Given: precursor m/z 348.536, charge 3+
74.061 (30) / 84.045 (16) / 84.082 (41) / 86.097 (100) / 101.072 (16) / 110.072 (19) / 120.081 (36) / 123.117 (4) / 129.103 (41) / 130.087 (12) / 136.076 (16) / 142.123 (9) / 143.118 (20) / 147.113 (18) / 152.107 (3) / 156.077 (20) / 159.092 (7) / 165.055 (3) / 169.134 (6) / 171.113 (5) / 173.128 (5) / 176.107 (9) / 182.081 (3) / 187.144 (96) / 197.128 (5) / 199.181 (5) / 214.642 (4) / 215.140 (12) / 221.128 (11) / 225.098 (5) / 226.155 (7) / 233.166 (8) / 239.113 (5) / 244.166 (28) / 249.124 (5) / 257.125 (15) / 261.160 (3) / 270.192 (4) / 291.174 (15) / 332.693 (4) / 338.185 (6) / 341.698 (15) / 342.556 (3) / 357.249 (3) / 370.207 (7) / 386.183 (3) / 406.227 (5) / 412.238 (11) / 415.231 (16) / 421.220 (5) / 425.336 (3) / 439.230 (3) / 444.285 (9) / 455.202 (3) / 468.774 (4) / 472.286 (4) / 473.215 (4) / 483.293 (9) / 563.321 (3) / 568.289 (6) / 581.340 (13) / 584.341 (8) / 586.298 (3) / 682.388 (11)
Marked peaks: 147.113 y1 +K, 74.061 y1(2+), 244.166 y2 +P, 357.249 y3 +L, 444.285 y4 +S, 581.340 y5 +H, 291.174 y5(2+), 682.388 y6 +T, 341.698 y6(2+), 415.231 y7(2+) +F, 215.140 b2 +TL, 129.103 y1-H2O, 130.087 y1-NH3, 226.155 y2-H2O, 332.693 y6-H2O(2+), 406.227 y7-H2O(2+), 197.128 b2-H2O, 187.144 a2, 221.128 FT-CO internal, 225.098 HS internal, 233.166 LF-CO internal, 239.113 TH internal, 249.124 FT internal, 261.160 LF internal, 338.185 HSL internal, 386.183 FTH internal, 439.230 THSL internal, 473.215 FTHS internal, 84.082 imm. K-NH3, 86.097 imm. L/I, 110.072 imm. H, 120.081 imm. F
Putative peptide: TLFTHSLPK, probability 99%
Modified residues: none; Chemical formula: C49H78N12O13; Theoretical neutral mass: 1042.5811 Da; Intensity explained: 71%; From protein: Exostosin-like 1 (EXTL1, Q92935); Species: Homo sapiens; Measured neutral mass: 1042.586 Da

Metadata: Species of origin: Homo sapiens. Experimental condition: material: glioblastoma cell line cells. Fragmentation = HCD.